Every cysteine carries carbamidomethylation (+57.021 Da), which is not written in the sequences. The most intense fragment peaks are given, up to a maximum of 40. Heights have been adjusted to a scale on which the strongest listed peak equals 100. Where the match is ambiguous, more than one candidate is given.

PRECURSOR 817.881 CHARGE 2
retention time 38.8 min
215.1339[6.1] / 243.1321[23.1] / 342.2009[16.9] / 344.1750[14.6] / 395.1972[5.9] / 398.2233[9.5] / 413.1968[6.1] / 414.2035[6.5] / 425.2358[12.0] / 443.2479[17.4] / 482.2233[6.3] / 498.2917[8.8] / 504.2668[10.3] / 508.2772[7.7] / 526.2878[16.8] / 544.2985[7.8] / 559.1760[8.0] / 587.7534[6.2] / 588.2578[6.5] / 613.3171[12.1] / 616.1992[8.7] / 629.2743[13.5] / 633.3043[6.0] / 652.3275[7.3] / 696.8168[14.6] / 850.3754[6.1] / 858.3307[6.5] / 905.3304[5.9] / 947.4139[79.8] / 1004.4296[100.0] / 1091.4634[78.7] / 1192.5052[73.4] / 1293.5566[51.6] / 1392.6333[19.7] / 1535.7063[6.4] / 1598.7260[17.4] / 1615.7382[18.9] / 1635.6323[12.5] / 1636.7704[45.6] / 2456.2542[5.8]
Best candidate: IEVTTSGPGCEDLEK 0.99
Modifications: only the fixed ones
Formula: C67H111N17O28S
Monoisotopic mass: 1633.7505 Da
Neutral mass: 1633.747 Da
Assignments: 1004.4296 = y9, 947.4139 = y8, 1091.4634 = y10, 1192.5052 = y11, 1293.5566 = y12, 243.1321 = b2, 1392.6333 = y13, 443.2479 = b4, 342.2009 = b3, 526.2878 = b5-18, 696.8168 = y13^2, 613.3171 = b6-18, 425.2358 = b4-18, 504.2668 = y4, 559.1760 = internal PGCED, 544.2985 = b5, 588.2578 = y11-17^2, 587.7534 = y11-18^2, 850.3754 = y7, 633.3043 = y5

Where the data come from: The sample was digested using trypsin. Which instrument? timsTOF Pro.